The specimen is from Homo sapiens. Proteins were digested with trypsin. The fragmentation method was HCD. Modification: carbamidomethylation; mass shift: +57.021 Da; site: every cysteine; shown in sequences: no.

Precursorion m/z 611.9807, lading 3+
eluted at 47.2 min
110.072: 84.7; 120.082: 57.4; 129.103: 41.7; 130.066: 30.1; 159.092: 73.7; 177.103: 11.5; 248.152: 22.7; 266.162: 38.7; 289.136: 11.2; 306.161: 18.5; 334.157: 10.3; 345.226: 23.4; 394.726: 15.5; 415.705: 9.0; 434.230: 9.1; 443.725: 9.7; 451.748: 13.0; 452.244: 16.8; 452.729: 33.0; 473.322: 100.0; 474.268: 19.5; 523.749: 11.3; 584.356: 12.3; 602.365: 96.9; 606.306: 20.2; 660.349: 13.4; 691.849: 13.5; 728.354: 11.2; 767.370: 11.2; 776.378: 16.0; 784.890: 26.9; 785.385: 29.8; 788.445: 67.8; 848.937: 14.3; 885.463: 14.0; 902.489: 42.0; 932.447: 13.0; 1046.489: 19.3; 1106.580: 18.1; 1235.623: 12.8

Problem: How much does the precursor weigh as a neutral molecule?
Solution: Computed: 1832.920 Da. Method: (m/z − 1.00728) × 3.

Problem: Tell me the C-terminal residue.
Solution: That is lysine (K).

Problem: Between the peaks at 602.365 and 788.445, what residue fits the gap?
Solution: The difference is 186.080, which corresponds to tryptophan (W), residue mass 186.079.

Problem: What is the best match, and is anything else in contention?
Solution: HKWFEGFNWEGLRK
Confidence in the match: 99%

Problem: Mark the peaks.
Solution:
* 110.072 = immonium H
* 120.082 = immonium F
* 129.103 = y1-H2O
* 159.092 = immonium W
* 248.152 = b2-H2O
* 266.162 = b2
* 306.161 = int(WF-CO)
* 334.157 = int(WF)
* 394.726 = y6++
* 434.230 = b3-H2O
* 451.748 = y7++
* 452.244 = b3
* 473.322 = y4
* 523.749 = b8++
* 584.356 = y5-H2O
* 602.365 = y5
* 606.306 = precursor-NH3+++
* 691.849 = y11++
* 728.354 = b5
* 767.370 = b6-H2O
* 776.378 = y12-NH3++
* 784.890 = y12++
* 785.385 = y12++ isotope
* 788.445 = y6
* 848.937 = y13++
* 885.463 = y7-NH3
* 902.489 = y7
* 932.447 = b7
* 1046.489 = b8
* 1106.580 = y9
* 1235.623 = y10

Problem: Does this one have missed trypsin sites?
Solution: 2, C-terminal to K2 and R13.

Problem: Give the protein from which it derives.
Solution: cGMP-dependent protein kinase 1 (PRKG1, Q13976), residues 616 to 629.

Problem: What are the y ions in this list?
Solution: y4, y5, y6, y7, y9, y10, y11, y12 and y13.

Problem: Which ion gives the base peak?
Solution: The ion observed at m/z 473.322 is y4. It represents the last 4 residues (GLRK), charge 1+.